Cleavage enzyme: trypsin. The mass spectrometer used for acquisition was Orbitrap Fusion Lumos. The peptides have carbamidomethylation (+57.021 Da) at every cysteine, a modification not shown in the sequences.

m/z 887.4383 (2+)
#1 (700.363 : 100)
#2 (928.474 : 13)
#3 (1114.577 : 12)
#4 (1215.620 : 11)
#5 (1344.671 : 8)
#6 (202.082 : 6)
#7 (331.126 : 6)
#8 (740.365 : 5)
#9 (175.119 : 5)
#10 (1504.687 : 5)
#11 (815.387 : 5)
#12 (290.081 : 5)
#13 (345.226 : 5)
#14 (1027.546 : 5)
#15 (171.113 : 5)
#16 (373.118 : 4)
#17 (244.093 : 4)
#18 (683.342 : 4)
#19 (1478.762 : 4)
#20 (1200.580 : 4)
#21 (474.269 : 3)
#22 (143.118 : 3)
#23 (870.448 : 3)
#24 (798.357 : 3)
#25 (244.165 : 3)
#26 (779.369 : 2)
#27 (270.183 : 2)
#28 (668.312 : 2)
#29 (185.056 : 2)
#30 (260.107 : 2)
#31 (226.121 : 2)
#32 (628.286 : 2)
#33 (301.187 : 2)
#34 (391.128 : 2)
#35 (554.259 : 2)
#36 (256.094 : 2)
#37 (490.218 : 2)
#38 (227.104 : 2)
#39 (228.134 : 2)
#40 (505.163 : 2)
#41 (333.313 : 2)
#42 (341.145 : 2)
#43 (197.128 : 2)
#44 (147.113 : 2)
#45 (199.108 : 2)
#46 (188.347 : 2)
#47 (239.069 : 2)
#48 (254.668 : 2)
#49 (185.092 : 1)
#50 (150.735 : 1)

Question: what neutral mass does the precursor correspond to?
The calculation (m/z − 1.00728) × 2 returns 1772.862 Da.

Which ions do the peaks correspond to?
175.119 → y1 +R
345.226 → y3 +GI
474.269 → y4 +E
700.363 → y6 +PE
815.387 → y7 +D
928.474 → y8 +L
1027.546 → y9 +V
1114.577 → y10 +S
1215.620 → y11 +T
1344.671 → y12 +E
1504.687 → y13 +C
171.113 → b2 +GL
270.183 → b3 +V
683.342 → y6-NH3
798.357 → y7-NH3
143.118 → a2
199.108 → internal PE-CO
227.104 → internal PE
260.107 → internal VC
290.081 → internal CE
373.118 → internal CET-H2O
391.128 → internal CET

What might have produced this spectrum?
GLVCETSVLDPEEGIR
Confidence: 0.99

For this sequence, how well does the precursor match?
Error in ppm: +0.3 (calculated m/z 887.4380).

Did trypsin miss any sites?
Missed sites: 0.

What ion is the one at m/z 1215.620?
The peak at m/z 1215.620 belongs to y11, i.e. the last 11 residues (TSVLDPEEGIR), charge 1+.

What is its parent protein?
Citrate synthase (g.23397, A0A1B6FW63, Cuerna arida), residues 79 to 94.